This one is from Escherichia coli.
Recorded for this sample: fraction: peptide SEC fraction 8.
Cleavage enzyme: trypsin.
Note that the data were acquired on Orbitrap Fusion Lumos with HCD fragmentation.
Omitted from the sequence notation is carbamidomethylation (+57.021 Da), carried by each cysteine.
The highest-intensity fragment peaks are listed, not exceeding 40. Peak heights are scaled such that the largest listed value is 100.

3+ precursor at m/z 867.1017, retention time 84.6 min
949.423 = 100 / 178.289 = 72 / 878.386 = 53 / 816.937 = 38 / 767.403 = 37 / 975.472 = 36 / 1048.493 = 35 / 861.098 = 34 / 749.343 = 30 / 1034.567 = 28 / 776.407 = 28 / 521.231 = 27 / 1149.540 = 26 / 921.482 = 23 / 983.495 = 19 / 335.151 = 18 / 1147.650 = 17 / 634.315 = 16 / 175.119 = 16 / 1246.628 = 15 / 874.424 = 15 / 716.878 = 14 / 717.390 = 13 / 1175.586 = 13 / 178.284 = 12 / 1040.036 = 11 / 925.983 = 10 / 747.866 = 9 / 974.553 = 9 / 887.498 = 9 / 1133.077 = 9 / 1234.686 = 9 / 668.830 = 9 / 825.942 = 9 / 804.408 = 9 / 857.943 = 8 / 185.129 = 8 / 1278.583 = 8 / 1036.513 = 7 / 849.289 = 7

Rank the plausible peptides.
* LASQDLHGVILSSETVAEDIWCR | 99%

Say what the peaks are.
y7 (949.423); y6 (878.386); b16-18(2+) (816.937); b15-18(2+) (767.403); y8 (1048.493); precursor-18(3+) (861.098); y5 (749.343); b10 (1034.567); b15(2+) (776.407); y3 (521.231); y9 (1149.540); b9 (921.482); b19(2+) (983.495); y2 (335.151); b11 (1147.650); y4 (634.315); y1 (175.119); b14-18(2+) (716.878); b20(2+) (1040.036); b18(2+) (925.983); b21(2+) (1133.077); b12 (1234.686); b16(2+) (825.942); b8-18 (804.408); b2 (185.129); y10 (1278.583)
Further peaks fit a co-eluting peptide: EGVQIQNENQTLASITFQNYFR (3+), giving y6 (874.424); y7 (975.472); y9 (1175.586); y10 (1246.628)